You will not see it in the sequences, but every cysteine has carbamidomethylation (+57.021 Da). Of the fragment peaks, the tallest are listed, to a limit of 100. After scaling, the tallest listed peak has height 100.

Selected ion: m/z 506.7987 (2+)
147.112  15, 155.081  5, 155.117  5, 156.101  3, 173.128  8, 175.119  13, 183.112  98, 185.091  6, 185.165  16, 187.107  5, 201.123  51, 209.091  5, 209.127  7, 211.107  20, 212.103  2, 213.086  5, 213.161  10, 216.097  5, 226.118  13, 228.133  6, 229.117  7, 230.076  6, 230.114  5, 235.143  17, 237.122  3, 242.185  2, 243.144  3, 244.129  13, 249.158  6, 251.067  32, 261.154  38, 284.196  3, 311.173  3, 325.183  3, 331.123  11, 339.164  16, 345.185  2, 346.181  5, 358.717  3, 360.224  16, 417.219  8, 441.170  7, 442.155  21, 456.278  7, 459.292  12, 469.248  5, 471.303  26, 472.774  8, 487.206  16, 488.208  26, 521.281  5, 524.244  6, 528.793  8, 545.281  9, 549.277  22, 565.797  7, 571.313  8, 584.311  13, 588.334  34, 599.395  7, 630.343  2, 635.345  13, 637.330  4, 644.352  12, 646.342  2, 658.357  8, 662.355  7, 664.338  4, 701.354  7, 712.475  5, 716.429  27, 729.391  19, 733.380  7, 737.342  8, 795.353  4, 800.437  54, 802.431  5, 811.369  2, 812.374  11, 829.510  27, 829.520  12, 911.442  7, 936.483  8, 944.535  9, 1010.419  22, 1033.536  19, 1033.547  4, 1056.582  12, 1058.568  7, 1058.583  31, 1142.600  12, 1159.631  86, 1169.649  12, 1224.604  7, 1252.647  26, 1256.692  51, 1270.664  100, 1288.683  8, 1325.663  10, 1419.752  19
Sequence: VLAALQAGNR
Confidence in the match: 0.90
Close rivals: none found
Mods: none
Formula: C43H77N15O13
Calculated monoisotopic mass: 1011.5825 Da
Error: +0.3 ppm
Share of listed intensity explained: 10%
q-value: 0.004
Species: Homo sapiens
Fragment annotation:
175.119 y1
346.181 y3
417.219 y4
545.281 y5
658.357 y6
729.391 y7
800.437 y8
213.161 b2
284.196 b3
185.165 a2

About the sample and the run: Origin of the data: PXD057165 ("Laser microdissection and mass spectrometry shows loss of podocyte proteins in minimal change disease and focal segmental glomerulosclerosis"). Origin (species): Homo sapiens. FFPE kidney sections on PEN slides, deparaffinized; glomeruli laser-microdissected; proteins extracted by heating at 98°C in Tris/zwittergent, reduced with TCEP, alkylated with iodoacetamide, digested with trypsin/LysC; label-free LC-MS/MS on Q Exactive. Digestion of the proteins employed trypsin. MS instrument: Q Exactive.